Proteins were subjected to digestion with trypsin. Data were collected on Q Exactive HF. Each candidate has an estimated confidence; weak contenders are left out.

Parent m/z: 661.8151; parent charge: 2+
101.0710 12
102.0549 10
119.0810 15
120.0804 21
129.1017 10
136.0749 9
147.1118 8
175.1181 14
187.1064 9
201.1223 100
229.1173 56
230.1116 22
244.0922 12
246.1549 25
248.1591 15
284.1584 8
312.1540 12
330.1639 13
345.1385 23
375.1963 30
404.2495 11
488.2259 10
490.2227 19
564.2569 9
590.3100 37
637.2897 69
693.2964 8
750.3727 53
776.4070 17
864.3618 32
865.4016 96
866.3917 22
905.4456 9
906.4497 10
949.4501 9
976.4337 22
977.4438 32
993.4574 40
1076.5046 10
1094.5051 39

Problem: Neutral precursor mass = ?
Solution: Using (m/z − 1.00728) × 2, the mass is 1321.616 Da.

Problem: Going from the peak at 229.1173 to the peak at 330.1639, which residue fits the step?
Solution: Observed difference: 101.0466. Matching residue: threonine (T). Residue mass: 101.0477.

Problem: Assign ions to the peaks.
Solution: [(175.1181, "y1 +R"), (246.1549, "y2 +A"), (375.1963, "y3 +E"), (490.2227, "y4 +D"), (637.2897, "y5 +F"), (750.3727, "y6 +I"), (865.4016, "y7 +D"), (993.4574, "y8 +Q"), (1094.5051, "y9 +T"), (229.1173, "b2 +DL"), (330.1639, "b3 +T"), (976.4337, "y8-NH3"), (488.2259, "y8-H2O²⁺"), (312.1540, "b3-H2O"), (201.1223, "a2"), (230.1116, "internal TQ"), (244.0922, "internal QD"), (345.1385, "internal TQD"), (101.0710, "imm Q"), (102.0549, "imm E"), (120.0804, "imm F")]

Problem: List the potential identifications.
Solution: DLTQDIFDEAR [99%]

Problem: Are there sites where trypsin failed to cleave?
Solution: Zero missed sites.

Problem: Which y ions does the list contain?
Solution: y1, y2, y3, y4, y5, y6, y7, y8 and y9.